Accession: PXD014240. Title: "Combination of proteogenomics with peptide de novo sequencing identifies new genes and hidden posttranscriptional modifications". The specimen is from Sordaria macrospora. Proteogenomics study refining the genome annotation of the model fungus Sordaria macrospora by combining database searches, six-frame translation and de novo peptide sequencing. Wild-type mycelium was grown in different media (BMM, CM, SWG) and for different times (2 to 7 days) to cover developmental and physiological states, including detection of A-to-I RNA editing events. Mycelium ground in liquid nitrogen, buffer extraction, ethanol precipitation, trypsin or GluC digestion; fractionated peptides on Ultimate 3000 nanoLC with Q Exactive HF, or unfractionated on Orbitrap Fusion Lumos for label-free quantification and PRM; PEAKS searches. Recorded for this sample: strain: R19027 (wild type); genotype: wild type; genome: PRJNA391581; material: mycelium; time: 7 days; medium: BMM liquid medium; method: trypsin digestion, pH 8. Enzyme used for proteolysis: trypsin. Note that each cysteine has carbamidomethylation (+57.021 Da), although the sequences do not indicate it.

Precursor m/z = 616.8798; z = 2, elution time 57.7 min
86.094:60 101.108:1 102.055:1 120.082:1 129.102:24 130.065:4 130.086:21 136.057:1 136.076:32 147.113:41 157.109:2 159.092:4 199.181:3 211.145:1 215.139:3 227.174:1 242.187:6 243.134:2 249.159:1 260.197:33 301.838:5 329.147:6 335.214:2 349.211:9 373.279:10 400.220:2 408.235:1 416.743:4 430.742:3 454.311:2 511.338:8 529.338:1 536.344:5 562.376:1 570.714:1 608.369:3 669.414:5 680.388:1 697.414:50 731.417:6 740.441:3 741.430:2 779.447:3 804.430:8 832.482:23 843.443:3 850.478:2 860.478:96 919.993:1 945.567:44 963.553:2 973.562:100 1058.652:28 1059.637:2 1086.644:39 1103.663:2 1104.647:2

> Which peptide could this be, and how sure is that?
RILAGWYLLK
Estimated probability: 0.99

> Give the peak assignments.
imm L/I (86.09) | imm K (101.11) | y1-H2O (129.10) | y1-NH3 (130.09) | imm Y (136.08) | y1 (147.11) | imm W (159.09) | int. IL-CO (199.18) | int. IL (227.17) | y2-H2O (242.19) | y2 (260.20) | b6++ (349.21) | y3 (373.28) | b7++ (430.74) | b4 (454.31) | b5 (511.34) | y4 (536.34) | prec-NH3++ (608.37) | a6 (669.41) | b6-NH3 (680.39) | b6 (697.41) | y6 (779.45) | a7 (832.48) | b7-NH3 (843.44) | y7 (850.48) | b7 (860.48) | a8 (945.57) | y8 (963.55) | b8 (973.56) | a9 (1058.65) | y9-NH3 (1059.64) | b9 (1086.64)

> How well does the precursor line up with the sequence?
m/z (calc) = 616.8793; error = +0.8 ppm.